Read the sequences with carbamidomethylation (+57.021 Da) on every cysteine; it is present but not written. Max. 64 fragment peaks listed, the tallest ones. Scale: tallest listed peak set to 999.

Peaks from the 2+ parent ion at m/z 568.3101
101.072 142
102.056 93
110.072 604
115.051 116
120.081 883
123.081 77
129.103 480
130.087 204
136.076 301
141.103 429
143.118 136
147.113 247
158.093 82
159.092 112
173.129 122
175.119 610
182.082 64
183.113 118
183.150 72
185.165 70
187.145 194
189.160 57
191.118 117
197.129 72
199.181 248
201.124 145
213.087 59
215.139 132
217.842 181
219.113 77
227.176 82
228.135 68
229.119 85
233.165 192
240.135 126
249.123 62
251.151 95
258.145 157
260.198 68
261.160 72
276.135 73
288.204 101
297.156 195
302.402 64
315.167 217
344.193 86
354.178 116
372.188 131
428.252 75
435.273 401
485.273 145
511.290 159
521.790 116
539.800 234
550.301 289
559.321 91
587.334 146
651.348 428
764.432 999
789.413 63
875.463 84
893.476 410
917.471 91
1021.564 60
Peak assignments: y1 at 175.119 | y2 at 288.204 | y3 at 435.273 | y4 at 550.301 | y5 at 651.348 | y6 at 764.432 | y7 at 893.476 | b2 at 372.188 | b3 at 485.273 | y1-NH3 at 158.093 | y7-H2O at 875.463 | b2-H2O at 354.178 | a2 at 344.193 | immonium E at 102.056 | immonium F at 120.081
Interpretation: K(+114.04)ELTDFLR
Confidence: 99%
Not ruled out: nothing close
Formula: C50H82N14O16
Calculated monoisotopic mass: 1134.6033 Da
Intensity explained: 40%
Protein match: E3 ubiquitin-protein ligase DZIP3 (DZIP3, Q86Y13)
Location: 1051-1058
Taxon: Homo sapiens
Observed mass: 1134.606 Da

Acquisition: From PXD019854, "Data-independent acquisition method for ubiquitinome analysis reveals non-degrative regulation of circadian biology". Sample origin: Homo sapiens. Experimental condition: strain: U2OS; material: cells; treatment: MG132 (proteasome inhibitor); dose: 10 µM; time: 4 h; medium: DMEM with 10% fetal bovine serum; extract: diGly (K-ε-GG) antibody enrichment; fraction: pool P2. Protease: trypsin. Instrument: Q Exactive (fragmentation by HCD).